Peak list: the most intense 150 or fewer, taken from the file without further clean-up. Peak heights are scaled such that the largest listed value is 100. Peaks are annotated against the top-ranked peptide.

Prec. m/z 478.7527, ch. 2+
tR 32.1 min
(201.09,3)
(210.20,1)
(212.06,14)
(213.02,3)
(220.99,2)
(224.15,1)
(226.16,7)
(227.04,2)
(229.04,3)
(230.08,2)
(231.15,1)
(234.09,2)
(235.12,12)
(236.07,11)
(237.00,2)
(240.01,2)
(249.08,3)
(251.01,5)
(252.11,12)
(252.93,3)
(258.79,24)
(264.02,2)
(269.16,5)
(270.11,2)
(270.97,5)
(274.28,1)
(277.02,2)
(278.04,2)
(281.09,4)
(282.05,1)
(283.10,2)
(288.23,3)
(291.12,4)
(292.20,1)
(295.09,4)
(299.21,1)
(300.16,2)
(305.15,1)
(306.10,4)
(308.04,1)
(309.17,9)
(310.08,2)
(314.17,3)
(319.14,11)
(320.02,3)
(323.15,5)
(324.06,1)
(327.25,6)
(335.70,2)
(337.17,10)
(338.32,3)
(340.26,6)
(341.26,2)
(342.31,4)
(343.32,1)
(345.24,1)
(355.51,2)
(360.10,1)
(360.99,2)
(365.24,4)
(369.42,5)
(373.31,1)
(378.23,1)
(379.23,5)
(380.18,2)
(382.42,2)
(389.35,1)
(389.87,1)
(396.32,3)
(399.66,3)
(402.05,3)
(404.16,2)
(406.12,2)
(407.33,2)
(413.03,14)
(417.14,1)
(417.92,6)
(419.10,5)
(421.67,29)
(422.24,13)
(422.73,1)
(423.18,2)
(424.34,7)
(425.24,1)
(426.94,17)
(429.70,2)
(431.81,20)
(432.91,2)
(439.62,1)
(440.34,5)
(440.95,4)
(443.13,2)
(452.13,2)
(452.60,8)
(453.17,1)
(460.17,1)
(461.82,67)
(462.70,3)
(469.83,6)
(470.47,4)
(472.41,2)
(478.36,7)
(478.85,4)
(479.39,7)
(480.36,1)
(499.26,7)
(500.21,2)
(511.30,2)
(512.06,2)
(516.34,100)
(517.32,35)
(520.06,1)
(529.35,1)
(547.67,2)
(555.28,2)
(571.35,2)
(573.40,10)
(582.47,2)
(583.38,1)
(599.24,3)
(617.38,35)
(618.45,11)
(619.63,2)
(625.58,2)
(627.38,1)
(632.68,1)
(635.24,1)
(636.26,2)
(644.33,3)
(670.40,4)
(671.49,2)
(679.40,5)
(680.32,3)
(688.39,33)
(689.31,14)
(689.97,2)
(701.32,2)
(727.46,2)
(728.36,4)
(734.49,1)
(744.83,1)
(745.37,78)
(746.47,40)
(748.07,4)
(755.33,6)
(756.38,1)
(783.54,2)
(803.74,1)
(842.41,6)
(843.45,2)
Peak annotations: b2 = 212.06; b3-NH3 = 252.11; y4^2 = 258.79; b3 = 269.16; y2 = 288.23; y5^2 = 309.17; b4-NH3 = 323.15; b4 = 340.26; y8^2 = 421.67; y4-NH3 = 499.26; y4-NH3 iso1 = 500.21; y4 = 516.34; y4 iso1 = 517.32; y5 = 617.38; y5 iso1 = 618.45; y6-H2O = 670.40; y6-H2O iso1 = 671.49; y6 = 688.39; y6 iso1 = 689.31; y7-NH3 = 728.36; y7 = 745.37; y7 iso1 = 746.47; y8 = 842.41; y8 iso1 = 843.45
Match: NPGATPMIR
P(correct): 99%
Mods: none | Molecular formula: C40H69N13O12S | Precursor error: -0.1 ppm | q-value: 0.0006 | Residues whose order the peaks leave open: P6-M7, I8-R9

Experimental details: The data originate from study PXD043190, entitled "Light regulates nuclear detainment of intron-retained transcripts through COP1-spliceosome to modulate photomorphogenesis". Sample from Arabidopsis thaliana. The sample: genotype: DCS5 overexpression (YFP tag); treatment: immunoprecipitation bait DCS5 (YFP tag). Digestion was done with trypsin. For these measurements the instrument was Orbitrap Fusion and fragmentation was done by HCD. Fragment tolerance: 0.5 m/z.